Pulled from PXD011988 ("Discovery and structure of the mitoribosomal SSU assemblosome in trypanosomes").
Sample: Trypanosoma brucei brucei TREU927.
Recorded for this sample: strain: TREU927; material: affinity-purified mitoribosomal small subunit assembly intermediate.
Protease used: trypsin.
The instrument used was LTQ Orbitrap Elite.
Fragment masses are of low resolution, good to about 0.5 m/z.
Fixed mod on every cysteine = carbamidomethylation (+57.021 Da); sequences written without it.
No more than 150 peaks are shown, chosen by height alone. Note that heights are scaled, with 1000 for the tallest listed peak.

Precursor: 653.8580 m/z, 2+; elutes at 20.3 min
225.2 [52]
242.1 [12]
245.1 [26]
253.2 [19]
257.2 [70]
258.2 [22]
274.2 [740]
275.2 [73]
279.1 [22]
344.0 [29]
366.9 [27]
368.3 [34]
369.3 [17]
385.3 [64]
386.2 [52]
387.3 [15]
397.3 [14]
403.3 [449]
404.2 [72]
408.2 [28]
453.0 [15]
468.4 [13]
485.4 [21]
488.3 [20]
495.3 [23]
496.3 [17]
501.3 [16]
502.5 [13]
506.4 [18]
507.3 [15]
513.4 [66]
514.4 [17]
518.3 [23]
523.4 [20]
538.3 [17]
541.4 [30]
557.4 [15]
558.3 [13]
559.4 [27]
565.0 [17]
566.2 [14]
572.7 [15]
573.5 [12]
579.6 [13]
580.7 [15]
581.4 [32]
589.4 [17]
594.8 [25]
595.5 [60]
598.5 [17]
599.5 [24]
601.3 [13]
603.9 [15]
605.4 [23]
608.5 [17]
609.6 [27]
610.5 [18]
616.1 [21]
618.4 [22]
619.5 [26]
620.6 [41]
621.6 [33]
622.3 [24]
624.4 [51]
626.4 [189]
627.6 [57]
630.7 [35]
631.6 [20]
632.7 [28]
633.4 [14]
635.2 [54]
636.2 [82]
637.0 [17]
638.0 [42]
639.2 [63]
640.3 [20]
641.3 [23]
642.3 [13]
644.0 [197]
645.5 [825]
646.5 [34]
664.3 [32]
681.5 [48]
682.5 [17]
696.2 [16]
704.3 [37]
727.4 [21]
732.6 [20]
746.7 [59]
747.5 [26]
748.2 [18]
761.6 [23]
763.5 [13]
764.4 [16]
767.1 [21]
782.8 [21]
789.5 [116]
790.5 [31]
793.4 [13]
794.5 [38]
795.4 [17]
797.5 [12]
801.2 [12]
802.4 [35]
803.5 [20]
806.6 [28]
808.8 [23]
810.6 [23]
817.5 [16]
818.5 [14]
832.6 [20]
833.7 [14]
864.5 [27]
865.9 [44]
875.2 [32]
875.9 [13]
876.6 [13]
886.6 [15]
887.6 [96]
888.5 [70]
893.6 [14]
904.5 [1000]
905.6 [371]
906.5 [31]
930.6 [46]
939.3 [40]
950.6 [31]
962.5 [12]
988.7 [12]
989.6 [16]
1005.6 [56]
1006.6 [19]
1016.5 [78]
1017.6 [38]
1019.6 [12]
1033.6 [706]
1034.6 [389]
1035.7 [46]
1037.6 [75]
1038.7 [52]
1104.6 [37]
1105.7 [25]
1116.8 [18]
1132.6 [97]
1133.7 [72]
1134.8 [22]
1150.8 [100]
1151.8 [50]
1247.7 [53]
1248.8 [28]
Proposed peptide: RISGVIYDEVR
Match confidence: very strong
Chemical formula: C57H95N17O18
Explained intensity: 55%
Protein's organism: Trypanosoma brucei
Neutral mass: 1305.701 Da
Residues the ladder does not order: G4-V5
Peak identities: 274.2 (y(2)), 403.3 (y(3)), 518.3 (y(4)), 794.5 (y(6)), 950.6 (y(8)), 1037.6 (y(9)), 1150.8 (y(10)), 513.4 (b(5)), 626.4 (b(6)), 789.5 (b(7)), 904.5 (b(8)), 1033.6 (b(9)), 1132.6 (b(10)), 385.3 (y(3)-H2O), 495.3 (b(5)-H2O), 887.6 (b(8)-NH3), 1016.5 (b(9)-NH3), 485.4 (a(5)), 404.2 (y(3) M+1), 514.4 (b(5) M+1), 627.6 (b(6) M+1), 790.5 (b(7) M+1), 795.4 (y(6) M+1), 888.5 (b(8)-NH3 M+1), 905.6 (b(8) M+1), 1017.6 (b(9)-NH3 M+1), 1034.6 (b(9) M+1), 1038.7 (y(9) M+1), 1151.8 (y(10) M+1)